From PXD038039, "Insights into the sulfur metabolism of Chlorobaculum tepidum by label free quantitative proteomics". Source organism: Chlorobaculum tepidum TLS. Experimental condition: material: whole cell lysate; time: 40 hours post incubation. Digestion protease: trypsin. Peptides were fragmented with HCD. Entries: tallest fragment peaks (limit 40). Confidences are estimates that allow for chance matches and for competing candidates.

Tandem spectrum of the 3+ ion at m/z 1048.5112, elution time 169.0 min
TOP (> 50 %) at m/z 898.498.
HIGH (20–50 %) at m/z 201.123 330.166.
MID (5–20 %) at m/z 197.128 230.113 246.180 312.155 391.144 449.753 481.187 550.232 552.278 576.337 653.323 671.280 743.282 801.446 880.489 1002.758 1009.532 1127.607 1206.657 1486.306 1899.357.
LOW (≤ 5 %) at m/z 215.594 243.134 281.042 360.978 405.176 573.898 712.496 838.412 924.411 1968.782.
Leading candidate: TVEISPGYSYPVGWM[Oxidation]WFTQPPQTQTVK 90%
Molecular formula: C147H211N33O42S
Calculated mass: 3142.5110 Da
Error: +0.2 ppm
Bond coverage: 7 of 26
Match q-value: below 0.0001
Protein match: DUF4136 domain-containing protein (CT1157, Q8KD97)
Protein positions: 123-149
Order not shown by the fragments: T1-V2, I4-F17, T18-Q19, P21-Q22, T23-T25, V26-K27
What each peak is:
ion	m/z
y2	246.180
y5	576.337
y7	801.446
y8	898.498
y8^2	449.753
y10	1127.607
b2	201.123
b3	330.166
y8-18	880.489
y9-17	1009.532
b3-18	312.155
int(PV)	197.128
int(TQ)	230.113
int(EI)	243.134
int(GWM[Oxidation])	391.144
int(SPGY)	405.176
int(M[Oxidation]WF)	481.187
int(PPQTQ)	552.278
int(PPQTQT)	653.323